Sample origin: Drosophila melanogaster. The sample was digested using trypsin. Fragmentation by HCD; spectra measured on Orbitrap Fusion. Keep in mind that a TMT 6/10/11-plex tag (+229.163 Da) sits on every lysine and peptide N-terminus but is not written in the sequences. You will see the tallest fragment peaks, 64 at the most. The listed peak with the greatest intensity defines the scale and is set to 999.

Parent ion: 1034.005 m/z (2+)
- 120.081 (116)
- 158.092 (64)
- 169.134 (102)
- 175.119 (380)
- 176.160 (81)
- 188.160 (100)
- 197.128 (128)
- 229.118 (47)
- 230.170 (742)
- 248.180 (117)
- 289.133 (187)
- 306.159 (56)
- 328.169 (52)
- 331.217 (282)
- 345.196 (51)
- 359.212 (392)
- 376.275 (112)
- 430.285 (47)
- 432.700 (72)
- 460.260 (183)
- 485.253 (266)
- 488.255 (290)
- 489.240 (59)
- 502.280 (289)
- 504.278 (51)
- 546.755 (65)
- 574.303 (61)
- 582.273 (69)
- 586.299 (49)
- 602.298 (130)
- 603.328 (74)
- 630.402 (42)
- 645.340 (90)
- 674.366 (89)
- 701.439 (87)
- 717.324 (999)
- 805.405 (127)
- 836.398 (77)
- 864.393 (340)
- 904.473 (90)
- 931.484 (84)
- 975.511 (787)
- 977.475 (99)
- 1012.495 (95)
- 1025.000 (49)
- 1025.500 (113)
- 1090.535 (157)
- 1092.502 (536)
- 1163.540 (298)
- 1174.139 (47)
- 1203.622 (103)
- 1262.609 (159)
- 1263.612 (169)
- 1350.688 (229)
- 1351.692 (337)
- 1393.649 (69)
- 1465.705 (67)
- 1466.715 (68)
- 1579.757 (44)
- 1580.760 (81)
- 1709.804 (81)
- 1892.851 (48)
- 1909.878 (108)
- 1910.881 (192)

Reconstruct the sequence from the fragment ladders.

The precursor, m/z 1034.005 with charge state 2+, has neutral mass 2065.995 Da.

y series, C-terminal end first, starting from the mass of water plus a proton (19.018):
y1 175.119: +156.101 = R
y2 306.159: +131.040 = M
y4 502.280: +196.121 = maybe P + V; order not shown
y5 603.328: +101.048 = T
y6 674.366: +71.038 = A
y7 805.405: +131.039 = M
y8 904.473: +99.068 = V
y9 975.511: +71.038 = A
y10 1090.535: +115.024 = D
y11 1203.622: +113.087 = L/I
y12 1350.688: +147.066 = F
y13 1465.705: +115.017 = D
y14 1579.757: +114.052 = N
Last y ion to whole peptide (MH+): 487.25 = perhaps E + E, after taking off the terminal +229.16

b ladder, read from the N-terminal end, beginning with a proton (1.007):
b1 359.212: +358.205 = E with the terminal +229.16
b2 488.255: +129.043 = E
b3 602.298: +114.043 = N
b4 717.324: +115.026 = D
b5 864.393: +147.069 = F
b6 977.475: +113.082 = L/I
b7 1092.502: +115.027 = D
b8 1163.540: +71.038 = A
b9 1262.609: +99.069 = V
b10 1393.649: +131.040 = M

That gives EENDFLDAVMAT(196.121 Da)MR; these steps do not settle the rest. Read L as L or I.

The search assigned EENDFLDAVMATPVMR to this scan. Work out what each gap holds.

196.121: PV, 196.121 by calculation
Its calculated mass is 2066.002 Da, and the precursor gives 2065.995.

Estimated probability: 99%
Identified fragments:
717.324  b4
975.511  y9
230.170  tag ion
1092.502  b7
359.212  b1
175.119  y1
864.393  b5
1351.692  y12 isotope
1163.540  b8
488.255  b2
502.280  y4
331.217  a1
485.253  y4-NH3
1350.688  y12
289.133  y2-NH3
460.260  a2
1263.612  b9 isotope
1262.609  b9
1090.535  y10
602.298  b3
197.128  internal PV
805.405  y7
120.081  immonium F
1025.500  p-NH3++
1203.622  y11
169.134  internal PV-CO
977.475  b6
904.473  y8
674.366  y6
1580.760  y14 isotope
836.398  a5
603.328  y5
1393.649  b10
1466.715  y13 isotope
1465.705  y13
158.092  y1-NH3
574.303  a3
306.159  y2
328.169  internal PVM
1025.000  p-H2O++
586.299  y5-NH3
229.118  internal LD
1579.757  y14